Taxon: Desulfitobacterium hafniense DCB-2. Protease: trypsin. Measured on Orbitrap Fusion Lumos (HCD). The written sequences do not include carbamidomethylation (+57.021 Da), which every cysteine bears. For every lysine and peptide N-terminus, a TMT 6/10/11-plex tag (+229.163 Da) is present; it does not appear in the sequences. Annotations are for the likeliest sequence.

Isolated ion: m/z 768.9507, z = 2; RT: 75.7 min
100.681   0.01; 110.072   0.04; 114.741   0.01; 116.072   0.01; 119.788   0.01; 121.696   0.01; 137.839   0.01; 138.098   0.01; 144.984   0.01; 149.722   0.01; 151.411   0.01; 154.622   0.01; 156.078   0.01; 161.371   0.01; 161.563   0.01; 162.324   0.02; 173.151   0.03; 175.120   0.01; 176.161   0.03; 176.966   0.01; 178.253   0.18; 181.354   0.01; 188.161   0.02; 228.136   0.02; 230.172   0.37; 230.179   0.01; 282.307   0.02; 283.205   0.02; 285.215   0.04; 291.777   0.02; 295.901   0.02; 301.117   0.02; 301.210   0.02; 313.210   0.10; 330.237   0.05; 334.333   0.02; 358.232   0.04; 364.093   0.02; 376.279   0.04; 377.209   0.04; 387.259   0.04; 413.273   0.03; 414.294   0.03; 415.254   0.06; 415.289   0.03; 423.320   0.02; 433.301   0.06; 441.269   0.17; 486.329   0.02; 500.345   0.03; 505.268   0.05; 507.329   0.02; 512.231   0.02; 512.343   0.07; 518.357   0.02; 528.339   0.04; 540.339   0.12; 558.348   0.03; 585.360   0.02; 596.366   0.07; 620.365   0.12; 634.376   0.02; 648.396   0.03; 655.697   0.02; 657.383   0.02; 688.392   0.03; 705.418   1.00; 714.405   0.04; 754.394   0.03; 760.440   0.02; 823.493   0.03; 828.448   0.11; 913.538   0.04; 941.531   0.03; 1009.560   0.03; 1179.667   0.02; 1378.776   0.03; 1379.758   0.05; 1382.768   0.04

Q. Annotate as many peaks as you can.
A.
376.279  y1
433.301  y2
596.366  y3
823.493  y5
1009.560  y7
1179.667  y9
358.232  b1
415.254  b2
528.339  b3
585.360  b4
714.405  b5
828.448  b6
941.531  b7
415.289  y2-H2O
330.237  a1
387.259  a2
500.345  a3
913.538  a7
760.440  precursor-NH3²⁺
230.172  whole tag

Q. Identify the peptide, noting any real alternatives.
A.
* QGIGENIYGK (0.99)